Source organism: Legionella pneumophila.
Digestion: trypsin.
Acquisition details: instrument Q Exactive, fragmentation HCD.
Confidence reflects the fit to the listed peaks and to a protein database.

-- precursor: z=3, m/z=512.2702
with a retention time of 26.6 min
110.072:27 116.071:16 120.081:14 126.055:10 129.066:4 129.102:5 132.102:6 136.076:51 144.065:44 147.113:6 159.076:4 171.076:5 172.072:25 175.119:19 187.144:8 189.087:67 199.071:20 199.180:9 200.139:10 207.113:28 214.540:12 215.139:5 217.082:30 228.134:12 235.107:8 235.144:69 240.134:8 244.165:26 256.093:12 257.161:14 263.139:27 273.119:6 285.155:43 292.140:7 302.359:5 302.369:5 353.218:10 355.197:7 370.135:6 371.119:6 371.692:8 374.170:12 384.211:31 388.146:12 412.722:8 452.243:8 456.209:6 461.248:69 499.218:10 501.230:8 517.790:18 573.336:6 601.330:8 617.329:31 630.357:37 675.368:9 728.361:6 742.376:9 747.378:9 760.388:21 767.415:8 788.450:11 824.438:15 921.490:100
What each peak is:
175.119,y1
573.336,y5
630.357,y6
767.415,y7
384.211,y7^2+
824.438,y8
412.722,y8^2+
921.490,y9
461.248,y9^2+
517.790,y10^2+
217.082,b2
388.146,b4
501.230,b5
273.119,y2-NH3
452.243,y9-H2O^2+
199.071,b2-H2O
256.093,b3-H2O
370.135,b4-H2O
371.119,b4-NH3
189.087,a2
159.076,internal TG
172.072,internal GN
200.139,internal NI-CO
228.134,internal NI
285.155,internal GNI
292.140,internal PGH
110.072,immonium H
Proposed peptide: DTGNIIPGHGGILDR - 99%
Theoretical neutral mass: 1533.7900 Da
Error: -0.8 ppm
Backbone bonds with an ion: 9 of 14
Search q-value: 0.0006
Observed mass: 1533.789 Da